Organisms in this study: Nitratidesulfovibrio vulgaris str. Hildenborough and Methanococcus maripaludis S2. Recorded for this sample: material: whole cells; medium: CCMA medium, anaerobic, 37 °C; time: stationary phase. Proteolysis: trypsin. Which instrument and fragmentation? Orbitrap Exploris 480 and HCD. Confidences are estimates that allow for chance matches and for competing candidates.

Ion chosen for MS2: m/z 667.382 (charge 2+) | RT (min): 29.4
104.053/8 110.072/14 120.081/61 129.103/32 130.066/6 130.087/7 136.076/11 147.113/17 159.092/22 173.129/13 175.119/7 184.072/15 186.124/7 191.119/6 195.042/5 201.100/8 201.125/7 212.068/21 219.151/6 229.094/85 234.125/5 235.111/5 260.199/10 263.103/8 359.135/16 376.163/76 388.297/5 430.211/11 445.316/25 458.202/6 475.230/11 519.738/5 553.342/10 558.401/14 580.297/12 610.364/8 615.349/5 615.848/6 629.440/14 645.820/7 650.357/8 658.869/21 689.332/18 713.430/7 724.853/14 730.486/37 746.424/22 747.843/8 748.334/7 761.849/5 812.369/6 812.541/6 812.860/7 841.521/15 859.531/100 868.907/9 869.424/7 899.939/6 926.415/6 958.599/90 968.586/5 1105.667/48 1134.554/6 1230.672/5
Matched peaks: 147.11: y1, 260.20: y2, 388.30: y3, 445.32: y4, 558.40: y5, 629.44: y6, 730.49: y7, 859.53: y8, 958.60: y9, 1105.67: y10, 553.34: y10++, 610.36: y11++, 229.09: b2, 376.16: b3, 475.23: b4, 129.10: y1-H2O, 130.09: y1-NH3, 841.52: y8-H2O, 212.07: b2-NH3, 359.14: b3-NH3, 458.20: b4-NH3, 201.10: a2, 658.87: p-NH3++, 186.12: internal-GK, 120.08: immonium F
Interpretation: NNFVETAIGKIK (almost certain)
Chemical formula: C60H100N16O18
Share of listed intensity explained: 69%
Bonds covered: 11 of 11
Precursor neutral mass: 1332.749 Da
Stretches of unproven order: none